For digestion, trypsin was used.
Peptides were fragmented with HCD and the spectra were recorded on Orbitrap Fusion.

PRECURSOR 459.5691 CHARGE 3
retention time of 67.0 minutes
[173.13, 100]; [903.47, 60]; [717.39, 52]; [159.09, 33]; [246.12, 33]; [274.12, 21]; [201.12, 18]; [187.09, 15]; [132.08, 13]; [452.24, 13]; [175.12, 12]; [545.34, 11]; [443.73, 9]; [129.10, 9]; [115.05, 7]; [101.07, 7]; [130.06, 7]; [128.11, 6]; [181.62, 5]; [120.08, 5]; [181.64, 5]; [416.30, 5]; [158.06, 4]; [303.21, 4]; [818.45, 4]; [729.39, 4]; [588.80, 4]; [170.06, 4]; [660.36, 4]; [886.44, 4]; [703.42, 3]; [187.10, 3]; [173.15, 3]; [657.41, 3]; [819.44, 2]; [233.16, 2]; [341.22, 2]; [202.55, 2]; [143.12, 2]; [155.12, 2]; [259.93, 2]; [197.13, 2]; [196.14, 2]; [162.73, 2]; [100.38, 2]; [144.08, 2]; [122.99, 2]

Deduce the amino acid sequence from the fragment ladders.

Converting the precursor at m/z 459.5691 (3+) to neutral mass gives 1375.685 Da.

y ladder (C-terminus first), start = water + proton (19.018):
y1 175.12: +156.10 = R
y2 303.21: +128.09 = K
y3 416.30: +113.09 = L/I
y4 545.34: +129.04 = E
y5 660.36: +115.02 = D
y6 717.39: +57.03 = G
y7 903.47: +186.08 = W
What remains between the final y ion and the whole peptide (MH+)? 473.22 = a gap that this step does not resolve

Result: {473.22}WGDELKR, incomplete where a mass is shown. I and L are not distinguished.

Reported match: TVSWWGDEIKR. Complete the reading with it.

Gap 473.22 -> TVSW (473.227)
The whole peptide comes to 1375.688 Da, against 1375.685 measured.

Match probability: 0.99
Annotation:
173.13  a2
903.47  y7
717.39  y6
159.09  Imm-W
246.12  internal-SW-CO
274.12  internal-SW
201.12  b2
452.24  y7²⁺
175.12  y1
545.34  y4
443.73  y7-NH3²⁺
416.30  y3
303.21  y2
588.80  y9²⁺
660.36  y5
886.44  y7-NH3